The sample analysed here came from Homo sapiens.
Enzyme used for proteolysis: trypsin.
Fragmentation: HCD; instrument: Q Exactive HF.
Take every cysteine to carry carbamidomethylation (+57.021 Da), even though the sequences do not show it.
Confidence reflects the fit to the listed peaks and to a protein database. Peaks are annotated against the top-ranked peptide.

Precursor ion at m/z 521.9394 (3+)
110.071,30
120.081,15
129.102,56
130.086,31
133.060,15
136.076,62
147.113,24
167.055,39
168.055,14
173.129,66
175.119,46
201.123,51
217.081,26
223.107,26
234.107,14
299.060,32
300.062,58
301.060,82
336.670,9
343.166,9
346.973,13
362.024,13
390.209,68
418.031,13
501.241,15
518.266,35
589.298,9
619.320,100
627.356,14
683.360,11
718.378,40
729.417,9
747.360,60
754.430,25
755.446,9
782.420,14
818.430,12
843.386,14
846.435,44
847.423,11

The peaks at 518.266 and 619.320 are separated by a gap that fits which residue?
A difference of 101.054 is observed; it matches threonine (T), residue mass 101.048.

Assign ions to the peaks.
y1 175.12, b5-H2O^2+ 336.67, y4 390.21, y5-NH3 501.24, y5 518.27, b4 589.30, y6 619.32, b6-CH4SO 683.36, y7 718.38, b6 747.36, a7 818.43, b7 846.44

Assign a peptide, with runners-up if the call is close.
RM(+15.99)WVTGVVTQGASR (confidence 99%)

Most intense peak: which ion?
m/z 619.320 represents y6, namely the last 6 residues (TQGASR), charge 1+.

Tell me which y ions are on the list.
y1, y4, y5, y6 and y7.

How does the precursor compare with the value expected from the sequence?
m/z calculated: 521.9402. Resulting error: -1.5 ppm.